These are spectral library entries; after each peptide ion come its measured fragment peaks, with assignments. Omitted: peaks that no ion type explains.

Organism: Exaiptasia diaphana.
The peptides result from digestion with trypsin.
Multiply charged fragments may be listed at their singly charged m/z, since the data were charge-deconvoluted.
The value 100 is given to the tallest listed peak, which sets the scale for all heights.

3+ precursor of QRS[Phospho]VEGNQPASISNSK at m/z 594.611
101.071 3 a_1
129.102 2 y_1-H2O
147.113 2 y_1
172.072 3 int(GN)
234.145 3 y_2
377.189 2 b_7-H3PO4++
426.174 5 b_7++
435.221 17 y_4
453.256 5 b_4-H3PO4
457.242 5 y_9-H2O++
481.198 6 b_8-H2O++
490.203 5 b_8++
548.303 5 y_5
635.336 23 y_6
663.247 6 b_5-NH3
706.374 12 y_7
720.267 3 b_6-NH3
803.425 100 y_8
833.334 7 b_7-H2O
834.314 8 b_7-NH3
914.457 5 y_9-NH3
961.394 6 b_8-H2O
962.376 20 b_8-NH3
Assignment confidence: 0.99

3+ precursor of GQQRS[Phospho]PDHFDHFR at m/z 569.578
110.072 100 immonium H
120.081 39 immonium F
169.061 6 b_2-NH3
175.119 34 y_1
186.087 6 b_2
285.135 8 int(HF)
420.698 8 y_6-H2O++
459.247 95 y_3
539.269 11 b_5-H3PO4
574.273 36 y_4
575.753 6 b_10-H3PO4++
721.343 50 y_5
Assignment confidence: 0.99

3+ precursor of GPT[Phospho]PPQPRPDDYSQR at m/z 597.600
127.086 3 a_2
136.076 2 immonium Y
155.081 2 b_2
175.119 6 y_1
238.118 2 b_3-H3PO4
308.101 2 a_3
336.096 10 b_3
553.270 2 y_4
567.270 3 y_9++
668.299 2 y_5
719.837 3 y_12-NH3++
783.329 3 y_6
1358.646 51 y_11
1455.698 100 y_12
1538.737 23 y_13-H3PO4
Assignment confidence: 0.99